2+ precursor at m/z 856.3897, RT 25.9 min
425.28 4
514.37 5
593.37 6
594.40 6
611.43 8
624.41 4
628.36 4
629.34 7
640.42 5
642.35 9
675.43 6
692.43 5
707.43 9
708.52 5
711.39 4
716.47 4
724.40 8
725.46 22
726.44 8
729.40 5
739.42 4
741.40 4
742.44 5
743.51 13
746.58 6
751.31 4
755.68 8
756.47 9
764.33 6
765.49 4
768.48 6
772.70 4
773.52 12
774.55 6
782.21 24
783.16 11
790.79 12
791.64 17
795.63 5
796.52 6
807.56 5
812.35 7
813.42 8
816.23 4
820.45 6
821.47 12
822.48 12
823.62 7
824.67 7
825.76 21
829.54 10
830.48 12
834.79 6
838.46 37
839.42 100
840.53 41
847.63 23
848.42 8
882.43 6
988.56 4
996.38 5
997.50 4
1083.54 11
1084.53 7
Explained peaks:
y7: 724.40
y9: 882.43
y10: 996.38
y11: 1083.54
b8: 629.34
b9: 716.47
b10: 830.48
b12: 988.56
b8-H2O: 611.43
b10-H2O: 812.35
b10-NH3: 813.42
precursor-H2O++: 847.63
y10 isotope: 997.50
y11 isotope: 1084.53
Top candidate: GGLGSSGLSNGTGSTM[+15.9949]EAL
Probability: 0.90
Cleavages seen: 4 of 18; Protein match: CUGBP Elav-like family member 1 (CELF1, Q92879); Location: 341-359; Measured neutral mass: 1710.765 Da; Peptide ends: one end was not made by the enzyme

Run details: The sample was sourced from Homo sapiens. The sample: strain: MCF-10A; material: cells, GFP-CELF1 immunoprecipitate gel band; genotype: overexpression of GFP-tagged wild-type CELF1; extract: chymotrypsin digest. The enzyme used for digestion was chymotrypsin. Tandem mass spectra were obtained on Orbitrap Fusion Lumos by means of CID fragmentation. Fragment masses are of low resolution, good to about 0.5 m/z.